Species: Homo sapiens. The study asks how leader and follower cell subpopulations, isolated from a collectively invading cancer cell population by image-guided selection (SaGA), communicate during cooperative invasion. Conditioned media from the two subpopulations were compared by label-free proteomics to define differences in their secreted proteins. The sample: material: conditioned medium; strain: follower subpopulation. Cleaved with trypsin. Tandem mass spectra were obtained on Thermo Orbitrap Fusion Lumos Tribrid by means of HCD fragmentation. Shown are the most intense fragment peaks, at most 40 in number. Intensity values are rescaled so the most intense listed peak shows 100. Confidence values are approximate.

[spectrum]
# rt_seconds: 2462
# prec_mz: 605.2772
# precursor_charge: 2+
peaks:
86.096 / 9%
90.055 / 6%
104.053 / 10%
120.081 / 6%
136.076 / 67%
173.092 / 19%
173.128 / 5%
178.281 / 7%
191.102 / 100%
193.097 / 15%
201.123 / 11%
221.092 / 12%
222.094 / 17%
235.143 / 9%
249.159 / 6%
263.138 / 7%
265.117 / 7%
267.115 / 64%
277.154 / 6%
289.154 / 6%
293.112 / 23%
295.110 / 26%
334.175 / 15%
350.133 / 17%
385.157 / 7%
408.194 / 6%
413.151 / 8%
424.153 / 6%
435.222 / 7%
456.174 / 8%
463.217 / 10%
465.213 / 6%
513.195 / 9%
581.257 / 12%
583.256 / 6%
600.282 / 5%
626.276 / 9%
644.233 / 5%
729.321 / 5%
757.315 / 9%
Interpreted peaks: immonium L/I 86.096; y1 90.055; immonium M 104.053; immonium Y 136.076; y2-H2O 173.092; int VT-CO 173.128; y2 191.102; int GY-CO 193.097; int VT 201.123; int GY 221.092; int YV-CO 235.143; int YL-CO 249.159; int YV 263.138; int YE-CO 265.117; a2 267.115; int YL 277.154; int YE 293.112; b2 295.110; int YLG 334.175; int GYE 350.133; b3 408.194; y4-H2O 435.222; int YEY 456.174; int LGYE 463.217; b4 465.213; int GYEY 513.195; a6 729.321; b6 757.315
Top candidate: MYLGYEYVTA [almost certain, 99%]
Elemental formula: C57H80N10O17S
Calculated mass: 1208.5424 Da
Precursor error: -2.1 ppm
Matched intensity: 84%
Cleavages seen: 6 of 9
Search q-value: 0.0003
Protein: Serotransferrin (TF, P02787)
Protein positions: 332-341
Taxon: Homo sapiens
Cleavage: one end was not made by the enzyme
Residues whose order the peaks leave open: M1-Y2, Y5-E6, Y7-V8